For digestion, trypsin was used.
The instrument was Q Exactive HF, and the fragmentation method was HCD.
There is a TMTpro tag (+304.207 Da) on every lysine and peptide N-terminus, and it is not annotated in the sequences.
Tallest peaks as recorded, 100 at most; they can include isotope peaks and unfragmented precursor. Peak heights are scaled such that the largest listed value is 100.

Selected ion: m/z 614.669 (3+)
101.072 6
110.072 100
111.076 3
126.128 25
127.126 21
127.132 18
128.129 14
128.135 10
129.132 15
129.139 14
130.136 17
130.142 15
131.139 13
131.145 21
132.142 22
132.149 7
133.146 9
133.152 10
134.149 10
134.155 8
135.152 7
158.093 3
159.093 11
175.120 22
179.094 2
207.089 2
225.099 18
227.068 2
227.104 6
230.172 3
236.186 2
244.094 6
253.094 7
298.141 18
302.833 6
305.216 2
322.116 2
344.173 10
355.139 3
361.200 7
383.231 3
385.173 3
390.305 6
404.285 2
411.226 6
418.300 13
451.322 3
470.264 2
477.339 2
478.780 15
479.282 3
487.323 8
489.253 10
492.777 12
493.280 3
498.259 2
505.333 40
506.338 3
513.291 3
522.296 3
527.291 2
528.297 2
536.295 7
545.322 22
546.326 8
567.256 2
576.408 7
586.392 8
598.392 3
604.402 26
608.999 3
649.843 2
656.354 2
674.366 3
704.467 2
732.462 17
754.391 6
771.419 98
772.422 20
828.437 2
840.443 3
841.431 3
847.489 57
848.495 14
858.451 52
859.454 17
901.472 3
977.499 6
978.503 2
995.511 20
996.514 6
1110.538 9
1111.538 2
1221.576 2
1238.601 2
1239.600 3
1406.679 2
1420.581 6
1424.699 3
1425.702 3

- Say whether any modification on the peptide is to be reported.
  No reportable modification.

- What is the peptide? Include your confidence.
  * LSVQDHSPEALWR, probability 99%

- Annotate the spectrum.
  101.072 -> immonium Q, 110.072 -> immonium H, 111.076 -> immonium H isotope, 126.128 -> reporter, 127.126 -> reporter, 127.132 -> reporter, 128.129 -> reporter, 128.135 -> reporter, 129.132 -> reporter, 129.139 -> reporter, 130.136 -> reporter, 130.142 -> reporter, 131.139 -> reporter, 131.145 -> reporter, 132.142 -> reporter, 132.149 -> reporter, 133.146 -> reporter, 133.152 -> reporter, 134.149 -> reporter, 134.155 -> reporter, 135.152 -> reporter, 158.093 -> y1-NH3, 159.093 -> immonium W, 175.120 -> y1, 207.089 -> int(HS-H2O), 225.099 -> int(HS), 227.104 -> int(PE), 244.094 -> int(QD), 253.094 -> int(DH), 298.141 -> int(PEA), 305.216 -> tag ion, 344.173 -> y2-NH3, 361.200 -> y2, 385.173 -> int(SPEA), 390.305 -> a1, 411.226 -> int(PEAL), 418.300 -> b1, 477.339 -> a2, 487.323 -> b2-H2O, 489.253 -> y8-H2O++, 492.777 -> b6++, 493.280 -> b6++ isotope, 498.259 -> y8++, 505.333 -> b2, 506.338 -> b2 isotope, 527.291 -> b7-H2O++, 536.295 -> b7++, 545.322 -> y4, 546.326 -> y4 isotope, 576.408 -> a3, 586.392 -> b3-H2O, 604.402 -> b3, 608.999 -> p-NH3+++, 656.354 -> y5-H2O, 674.366 -> y5, 704.467 -> a4, 732.462 -> b4, 754.391 -> y6-NH3, 771.419 -> y6, 772.422 -> y6 isotope, 840.443 -> y7-H2O, 841.431 -> y7-NH3, 847.489 -> b5, 848.495 -> b5 isotope, 858.451 -> y7, 859.454 -> y7 isotope, 977.499 -> y8-H2O, 978.503 -> y8-H2O isotope, 995.511 -> y8, 996.514 -> y8 isotope, 1110.538 -> y9, 1111.538 -> y9 isotope, 1221.576 -> y10-NH3, 1238.601 -> y10, 1239.600 -> y10 isotope, 1406.679 -> y12-H2O, 1424.699 -> y12, 1425.702 -> y12 isotope

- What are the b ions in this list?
  b1, b2, b3, b4, b5, b6 and b7.

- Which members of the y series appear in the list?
  y1, y2, y4, y5, y6, y7, y8, y9, y10 and y12.

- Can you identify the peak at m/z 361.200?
  m/z 361.200 is labelled y2, which refers to the last 2 residues (WR), charge 1+.

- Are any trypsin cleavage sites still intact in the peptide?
  The peptide contains none.